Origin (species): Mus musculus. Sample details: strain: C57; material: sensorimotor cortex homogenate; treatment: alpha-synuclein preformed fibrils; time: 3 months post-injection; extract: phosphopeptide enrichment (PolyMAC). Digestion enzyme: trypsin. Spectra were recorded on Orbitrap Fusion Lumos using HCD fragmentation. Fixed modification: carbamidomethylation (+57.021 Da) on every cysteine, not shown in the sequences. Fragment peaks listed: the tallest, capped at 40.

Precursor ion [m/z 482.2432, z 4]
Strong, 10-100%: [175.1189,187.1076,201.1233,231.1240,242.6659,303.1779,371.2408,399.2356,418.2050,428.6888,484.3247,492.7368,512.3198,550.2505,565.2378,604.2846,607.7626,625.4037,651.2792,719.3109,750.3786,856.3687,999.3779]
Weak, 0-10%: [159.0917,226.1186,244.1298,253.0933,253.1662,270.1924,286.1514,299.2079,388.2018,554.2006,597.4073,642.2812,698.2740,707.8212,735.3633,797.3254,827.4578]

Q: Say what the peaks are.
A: 175.1189 is y1; 303.1779 is y2; 418.2050 is y3; 604.2846 is y4; 719.3109 is y5; 856.3687 is y6; 428.6888 is y6++; 492.7368 is y7++; 550.2505 is y8++; 607.7626 is y9++; 651.2792 is y10++; 707.8212 is y11++; 270.1924 is b2; 399.2356 is b3; 512.3198 is b4; 625.4037 is b5; 827.4578 is b7; 286.1514 is y2-NH3; 253.1662 is b2-NH3; 371.2408 is a3; 484.3247 is a4; 597.4073 is a5; 201.1233 is internal LS; 244.1298 is internal DK; 253.0933 is internal HD; 554.2006 is internal HDWD; 159.0917 is immonium W

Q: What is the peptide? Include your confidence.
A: IREILSDDKHDWDQR
Certainty: 0.99
Next best: n/a

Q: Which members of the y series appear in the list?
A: y1, y2, y3, y4, y5, y6, y7, y8, y9, y10 and y11.